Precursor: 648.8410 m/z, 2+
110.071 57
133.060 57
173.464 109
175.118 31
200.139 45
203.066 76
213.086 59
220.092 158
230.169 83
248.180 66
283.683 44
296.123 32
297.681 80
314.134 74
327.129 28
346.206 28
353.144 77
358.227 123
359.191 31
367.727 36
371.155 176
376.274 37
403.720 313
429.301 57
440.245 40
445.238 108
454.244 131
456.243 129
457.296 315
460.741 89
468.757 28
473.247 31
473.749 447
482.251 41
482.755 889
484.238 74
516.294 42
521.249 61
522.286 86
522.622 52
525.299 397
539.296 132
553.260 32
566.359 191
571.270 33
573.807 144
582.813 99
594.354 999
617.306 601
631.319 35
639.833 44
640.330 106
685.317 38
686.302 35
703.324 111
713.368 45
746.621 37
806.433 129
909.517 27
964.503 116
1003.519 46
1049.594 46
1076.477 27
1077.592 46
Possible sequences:
1) [TMT6plex]-QVHPDTGISN 0.99
Formula: C52[13C]4H90N15[15N]O19
Theoretical neutral mass: 1295.6673 Da
Mass error: +0.1 ppm
Explained intensity: 69%
Protein match: Histone H2B (CTHT_0048210, G0SAY2)
Precursor neutral mass: 1295.667 Da
Specificity: one end was not made by the enzyme
Order not shown by the fragments: P4-D5
Annotation: 594.35 [b3] | 482.76 [b7 2+] | 473.75 [b7-H2O 2+] | 457.30 [b2] | 403.72 [b5 2+] | 566.36 [a3] | 371.16 [PDTG internal] | 220.09 [y2] | 573.81 [b9-H2O 2+] | 539.30 [b8 2+] | 454.24 [b6 2+] | 806.43 [b5] | 358.23 [b1] | 964.50 [b7] | 703.32 [y7] | 445.24 [b6-H2O 2+] | 640.33 [precursor-NH3 2+] | 582.81 [b9 2+] | 230.17 [cleaved tag] | 203.07 [y2-NH3] | 314.13 [PDT internal] | 484.24 [PDTGI internal] | 213.09 [PD internal] | 429.30 [a2] | 133.06 [y1] | 110.07 [imm(H)] | 1049.59 [a8] | 1077.59 [b8] | 639.83 [precursor-H2O 2+] | 685.32 [y7-H2O] | 686.30 [y7-NH3] | 571.27 [PDTGIS internal] | 296.12 [PDT-H2O internal] | 359.19 [TGIS internal]

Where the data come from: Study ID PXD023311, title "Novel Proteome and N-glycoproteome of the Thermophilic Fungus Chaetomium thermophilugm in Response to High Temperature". This one is from Thermochaetoides thermophila. The sample: strain: CGMCC 3.17990; material: mycelium; medium: CCM medium; time: 3 days growth; temperature: 30, 50 and 55 °C mixed in one TMT set; fraction: 7. Digest: trypsin. Spectra were acquired by HCD fragmentation; the instrument was Q Exactive Plus.